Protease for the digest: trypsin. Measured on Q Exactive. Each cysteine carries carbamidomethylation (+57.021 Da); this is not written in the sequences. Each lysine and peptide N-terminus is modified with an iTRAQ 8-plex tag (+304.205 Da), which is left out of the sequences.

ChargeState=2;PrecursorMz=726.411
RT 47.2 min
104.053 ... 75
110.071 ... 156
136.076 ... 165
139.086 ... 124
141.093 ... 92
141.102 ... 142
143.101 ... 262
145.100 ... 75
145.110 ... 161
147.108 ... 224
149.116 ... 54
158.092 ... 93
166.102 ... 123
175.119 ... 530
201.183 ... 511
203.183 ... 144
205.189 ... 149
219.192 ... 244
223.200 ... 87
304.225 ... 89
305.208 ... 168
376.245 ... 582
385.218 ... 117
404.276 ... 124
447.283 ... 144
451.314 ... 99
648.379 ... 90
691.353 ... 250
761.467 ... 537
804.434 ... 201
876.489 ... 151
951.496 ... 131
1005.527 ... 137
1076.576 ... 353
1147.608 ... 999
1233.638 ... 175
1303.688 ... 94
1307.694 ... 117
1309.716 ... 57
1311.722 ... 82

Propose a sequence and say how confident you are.
AAEDLFVNIR 0.99

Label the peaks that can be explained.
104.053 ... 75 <?>
110.071 ... 156 <?>
136.076 ... 165 <?>
139.086 ... 124 <?>
141.093 ... 92 <?>
141.102 ... 142 <?>
143.101 ... 262 <?>
145.100 ... 75 <?>
145.110 ... 161 <?>
147.108 ... 224 <?>
149.116 ... 54 <?>
158.092 ... 93 <y1-NH3+>
166.102 ... 123 <?>
175.119 ... 530 <y1+>
201.183 ... 511 <?>
203.183 ... 144 <?>
205.189 ... 149 <?>
219.192 ... 244 <?>
223.200 ... 87 <?>
304.225 ... 89 <?>
305.208 ... 168 <tag ion>
376.245 ... 582 <b1+>
385.218 ... 117 <y3-NH3+>
404.276 ... 124 <?>
447.283 ... 144 <b2+>
451.314 ... 99 <?>
648.379 ... 90 <y5+>
691.353 ... 250 <b4+>
761.467 ... 537 <y6+>
804.434 ... 201 <b5+>
876.489 ... 151 <y7+>
951.496 ... 131 <b6+>
1005.527 ... 137 <y8+>
1076.576 ... 353 <y9+>
1147.608 ... 999 <?>
1233.638 ... 175 <?>
1303.688 ... 94 <?>
1307.694 ... 117 <?>
1309.716 ... 57 <?>
1311.722 ... 82 <?>

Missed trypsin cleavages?
Missed sites: 0.